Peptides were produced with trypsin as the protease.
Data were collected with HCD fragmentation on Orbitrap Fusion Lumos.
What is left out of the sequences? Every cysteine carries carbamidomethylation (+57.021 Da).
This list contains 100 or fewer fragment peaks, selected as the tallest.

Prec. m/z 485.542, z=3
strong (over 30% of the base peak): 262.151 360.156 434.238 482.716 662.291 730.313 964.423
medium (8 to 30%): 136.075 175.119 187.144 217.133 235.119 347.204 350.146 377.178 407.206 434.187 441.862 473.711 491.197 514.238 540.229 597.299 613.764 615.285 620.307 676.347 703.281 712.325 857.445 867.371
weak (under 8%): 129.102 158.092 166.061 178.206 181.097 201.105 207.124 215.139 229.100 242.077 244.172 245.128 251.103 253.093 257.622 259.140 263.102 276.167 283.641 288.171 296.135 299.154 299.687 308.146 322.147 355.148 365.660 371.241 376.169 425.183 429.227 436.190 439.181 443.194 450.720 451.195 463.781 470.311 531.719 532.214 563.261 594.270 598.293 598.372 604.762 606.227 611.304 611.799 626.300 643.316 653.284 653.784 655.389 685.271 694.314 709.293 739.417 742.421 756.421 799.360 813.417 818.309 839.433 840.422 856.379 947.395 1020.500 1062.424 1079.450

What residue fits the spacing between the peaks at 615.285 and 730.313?
The separation is 115.028, consistent with aspartate (D) at residue mass 115.027.

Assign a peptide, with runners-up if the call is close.
MPFDPHDTHDSR
Chance of being right: 0.99

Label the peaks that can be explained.
m/z 158.092: y_1-NH3
m/z 175.119: y_1
m/z 201.105: a_2
m/z 207.124: internal-PH-CO
m/z 229.100: b_2
m/z 235.119: internal-PH
m/z 245.128: y_2-NH3
m/z 253.093: internal-HD
m/z 257.622: y_4 2+
m/z 262.151: y_2
m/z 263.102: internal-FD
m/z 308.146: y_5 2+
m/z 350.146: internal-DPH
m/z 360.156: y_3-NH3
m/z 365.660: y_6 2+
m/z 376.169: b_3
m/z 377.178: y_3
m/z 425.183: y_7-H2O 2+
m/z 434.187: y_7 2+
m/z 441.862: y_11 3+
m/z 451.195: internal-PHDT
m/z 473.711: y_8-H2O 2+
m/z 482.716: y_8 2+
m/z 491.197: b_4
m/z 514.238: y_4
m/z 531.719: y_9-NH3 2+
m/z 540.229: y_9 2+
m/z 594.270: internal-PFDPH
m/z 604.762: y_10-H2O 2+
m/z 613.764: y_10 2+
m/z 615.285: y_5
m/z 653.284: y_11-H2O 2+
m/z 653.784: y_11-H2O 2+ isotope
m/z 662.291: y_11 2+
m/z 703.281: internal-PHDTHD
m/z 709.293: internal-PFDPHD
m/z 730.313: y_6
m/z 867.371: y_7
m/z 947.395: y_8-NH3
m/z 964.423: y_8
m/z 1062.424: y_9-NH3
m/z 1079.450: y_9